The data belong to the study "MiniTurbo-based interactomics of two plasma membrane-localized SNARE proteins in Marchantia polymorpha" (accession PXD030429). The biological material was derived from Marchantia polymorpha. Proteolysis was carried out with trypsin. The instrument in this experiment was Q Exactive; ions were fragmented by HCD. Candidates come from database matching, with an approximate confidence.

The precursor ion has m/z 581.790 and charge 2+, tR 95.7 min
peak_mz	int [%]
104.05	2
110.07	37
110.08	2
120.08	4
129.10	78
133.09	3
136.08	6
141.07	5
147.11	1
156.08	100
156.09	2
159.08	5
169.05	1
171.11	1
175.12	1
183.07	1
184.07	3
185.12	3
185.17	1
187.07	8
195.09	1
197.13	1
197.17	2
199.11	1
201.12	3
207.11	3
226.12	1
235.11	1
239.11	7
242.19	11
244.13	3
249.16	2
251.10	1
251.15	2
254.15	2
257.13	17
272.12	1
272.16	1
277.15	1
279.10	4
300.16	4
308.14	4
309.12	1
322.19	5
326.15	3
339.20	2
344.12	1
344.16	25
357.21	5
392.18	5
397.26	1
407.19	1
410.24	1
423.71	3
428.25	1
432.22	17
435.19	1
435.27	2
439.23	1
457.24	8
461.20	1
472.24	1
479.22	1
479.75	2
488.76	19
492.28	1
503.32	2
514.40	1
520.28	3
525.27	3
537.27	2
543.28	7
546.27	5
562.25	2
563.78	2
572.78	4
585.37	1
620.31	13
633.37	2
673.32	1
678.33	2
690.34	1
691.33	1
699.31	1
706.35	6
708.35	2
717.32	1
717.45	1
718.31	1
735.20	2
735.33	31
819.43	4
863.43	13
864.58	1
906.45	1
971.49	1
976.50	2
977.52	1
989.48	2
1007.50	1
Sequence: ADLKDYISTH (confidence 0.99)
Mods: none
Molecular formula: C51H79N13O18
Calculated mass: 1161.5666 Da
Species: Marchantia polymorpha
Peptide ends: one end was not made by the enzyme
Fragment annotation: 156.08 (y1), 257.13 (y2), 344.16 (y3), 457.24 (y4), 620.31 (y5), 735.33 (y6), 863.43 (y7), 432.22 (y7++), 488.76 (y8++), 546.27 (y9++), 187.07 (b2), 300.16 (b3), 428.25 (b4), 543.28 (b5), 706.35 (b6), 819.43 (b7), 906.45 (b8), 239.11 (y2-H2O), 326.15 (y3-H2O), 439.23 (y4-H2O), 717.32 (y6-H2O), 423.71 (y7-NH3++), 479.75 (y8-H2O++), 537.27 (y9-H2O++), 410.24 (b4-H2O), 525.27 (b5-H2O), 159.08 (a2), 272.16 (a3), 572.78 (parent-H2O++), 201.12 (IS internal), 242.19 (LK internal), 244.13 (KD internal), 249.16 (YI-CO internal), 251.10 (DY-CO internal), 277.15 (YI internal), 279.10 (DY internal), 357.21 (DLK internal), 392.18 (DYI internal), 407.19 (KDY internal), 472.24 (DLKD internal), 479.22 (DYIS internal), 520.28 (LKDY internal), 110.07 (imm. H), 136.08 (imm. Y)